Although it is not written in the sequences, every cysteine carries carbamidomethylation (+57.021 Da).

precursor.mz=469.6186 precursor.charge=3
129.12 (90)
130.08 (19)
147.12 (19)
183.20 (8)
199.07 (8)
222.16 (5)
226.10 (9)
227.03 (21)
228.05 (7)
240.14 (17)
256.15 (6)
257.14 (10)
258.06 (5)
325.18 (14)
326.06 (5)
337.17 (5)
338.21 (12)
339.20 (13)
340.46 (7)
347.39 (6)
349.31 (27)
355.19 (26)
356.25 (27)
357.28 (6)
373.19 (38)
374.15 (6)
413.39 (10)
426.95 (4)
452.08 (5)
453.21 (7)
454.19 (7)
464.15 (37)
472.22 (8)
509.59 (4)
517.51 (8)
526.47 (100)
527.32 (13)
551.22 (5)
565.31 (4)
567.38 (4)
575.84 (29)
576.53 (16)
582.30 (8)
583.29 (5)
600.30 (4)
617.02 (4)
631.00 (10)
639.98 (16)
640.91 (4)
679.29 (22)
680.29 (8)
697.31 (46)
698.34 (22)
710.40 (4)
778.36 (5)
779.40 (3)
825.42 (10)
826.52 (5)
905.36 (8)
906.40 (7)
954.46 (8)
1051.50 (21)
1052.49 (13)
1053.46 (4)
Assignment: KKVPEKPQVPEK, 0.99
PTMs: none
Molecular formula: C64H111N17O18
Error: +3.3 ppm
Matched intensity: 68%
Measured neutral mass: 1405.834 Da
Residues the ladder does not order: P10-E11
Marked peaks: 147.12 (y1 +K); 373.19 (y3 +PE); 472.22 (y4 +V); 600.30 (y5 +Q); 697.31 (y6 +P); 349.31 (y6++); 825.42 (y7 +K); 413.39 (y7++); 954.46 (y8 +E); 1051.50 (y9 +P); 526.47 (y9++); 575.84 (y10++ +V); 639.98 (y11++ +K); 257.14 (b2 +KK); 356.25 (b3 +V); 453.21 (b4 +P); 710.40 (b6 +EK); 355.19 (y3-H2O); 240.14 (b2-NH3); 338.21 (b3-H2O); 339.20 (b3-NH3); 565.31 (b5-NH3); 129.12 (y1-H2O or b2++); 517.51 (y9-H2O++ or b9++); 631.00 (b11++ or y11-H2O++); 357.28 (b3 isotope); 374.15 (y3 isotope); 698.34 (y6 isotope); 826.52 (y7 isotope); 1052.49 (y9 isotope)

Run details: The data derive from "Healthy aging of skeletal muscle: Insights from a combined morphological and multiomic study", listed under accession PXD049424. The sample comes from Homo sapiens. The digestion used trypsin. Fragmentation by HCD; spectra measured on Orbitrap Fusion Lumos. The fragment scans are low resolution (about ±0.5 m/z).